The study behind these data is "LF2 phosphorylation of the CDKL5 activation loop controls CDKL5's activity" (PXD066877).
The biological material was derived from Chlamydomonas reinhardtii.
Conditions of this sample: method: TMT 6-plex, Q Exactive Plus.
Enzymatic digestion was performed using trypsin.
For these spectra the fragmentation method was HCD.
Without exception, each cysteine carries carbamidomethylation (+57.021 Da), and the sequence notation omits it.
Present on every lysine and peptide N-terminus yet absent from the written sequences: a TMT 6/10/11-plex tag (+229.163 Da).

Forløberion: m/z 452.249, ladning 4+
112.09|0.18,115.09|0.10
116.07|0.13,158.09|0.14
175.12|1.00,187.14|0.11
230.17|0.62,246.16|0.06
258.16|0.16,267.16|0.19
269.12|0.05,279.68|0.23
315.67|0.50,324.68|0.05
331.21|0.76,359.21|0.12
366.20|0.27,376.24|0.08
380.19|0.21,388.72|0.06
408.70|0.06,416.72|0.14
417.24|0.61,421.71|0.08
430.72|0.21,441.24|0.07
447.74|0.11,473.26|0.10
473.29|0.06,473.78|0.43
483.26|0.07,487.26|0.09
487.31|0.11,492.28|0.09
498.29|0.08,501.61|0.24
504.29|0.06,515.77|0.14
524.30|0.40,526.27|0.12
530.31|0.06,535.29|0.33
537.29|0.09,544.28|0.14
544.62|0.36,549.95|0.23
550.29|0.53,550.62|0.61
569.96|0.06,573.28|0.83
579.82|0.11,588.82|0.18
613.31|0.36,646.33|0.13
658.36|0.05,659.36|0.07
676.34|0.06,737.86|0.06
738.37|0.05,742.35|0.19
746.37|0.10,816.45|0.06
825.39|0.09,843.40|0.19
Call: ERDETIGDKER 99%
Modifications: only the fixed ones
Theoretical neutral mass: 1804.9685 Da
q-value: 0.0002
Species: Chlamydomonas reinhardtii
Order not shown by the fragments: none
Annotation: {"112.09": "Imm-R-17", "158.09": "y1-17", "175.12": "y1", "230.17": "whole tag", "258.16": "b2^2+", "315.67": "b3^2+", "331.21": "y3^2+", "359.21": "b1", "380.19": "b4^2+", "388.72": "y4^2+", "417.24": "y5^2+", "421.71": "b5-18^2+", "430.72": "b5^2+", "447.74": "p-18^4+", "473.29": "internal-DK", "473.78": "y6^2+", "483.26": "y10^3+", "487.26": "b6^2+", "487.31": "internal-KE", "498.29": "b2-17", "501.61": "b9^3+", "515.77": "b7^2+", "524.30": "y7^2+", "530.31": "internal-GDK", "544.62": "b10^3+", "573.28": "b8^2+", "579.82": "y8-18^2+", "588.82": "y8^2+", "613.31": "b3-17", "646.33": "y9^2+", "659.36": "internal-GDKE", "742.35": "b4-17", "843.40": "b5-17"}